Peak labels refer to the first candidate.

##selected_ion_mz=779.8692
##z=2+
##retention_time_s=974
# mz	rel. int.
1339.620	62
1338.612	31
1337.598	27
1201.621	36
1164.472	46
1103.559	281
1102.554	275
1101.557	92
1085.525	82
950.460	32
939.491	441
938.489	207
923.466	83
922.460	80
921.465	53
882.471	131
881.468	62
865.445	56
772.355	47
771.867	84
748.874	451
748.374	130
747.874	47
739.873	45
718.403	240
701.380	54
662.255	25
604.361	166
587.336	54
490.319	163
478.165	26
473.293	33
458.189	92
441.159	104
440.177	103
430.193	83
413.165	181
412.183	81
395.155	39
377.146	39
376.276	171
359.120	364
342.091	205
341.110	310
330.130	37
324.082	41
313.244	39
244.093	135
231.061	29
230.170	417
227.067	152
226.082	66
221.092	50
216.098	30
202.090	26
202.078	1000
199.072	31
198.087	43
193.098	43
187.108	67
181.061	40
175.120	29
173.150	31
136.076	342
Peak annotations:
376.276 → y1
490.319 → y2
604.361 → y3
718.403 → y4
881.468 → y5
938.489 → y6
1101.557 → y7
244.093 → b2
359.120 → b3
458.189 → b4
473.293 → y2-NH3
587.336 → y3-NH3
701.380 → y4-NH3
921.465 → y6-NH3
226.082 → b2-H2O
227.067 → b2-NH3
341.110 → b3-H2O
342.091 → b3-NH3
440.177 → b4-H2O
441.159 → b4-NH3
216.098 → a2
430.193 → a4
330.130 → DDV internal
136.076 → immonium Y
230.170 → cleaved tag
Candidate: QDDVYGYNNNK[+229.1629], 99%
Modified residues: a TMT 6/10/11-plex tag on K11; Molecular formula: C64[13C]4H100N17[15N]O24; Monoisotopic mass: 1557.7262 Da; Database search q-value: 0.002; From protein: Uncharacterized protein (EU348_04485, A0A411DJB3); Residues whose order the peaks leave open: Q1-D2

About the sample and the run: The origin of the sample is Chryseobacterium sp. P567. Protease used: trypsin. Mass spectrometer Orbitrap Exploris 480, fragmentation HCD.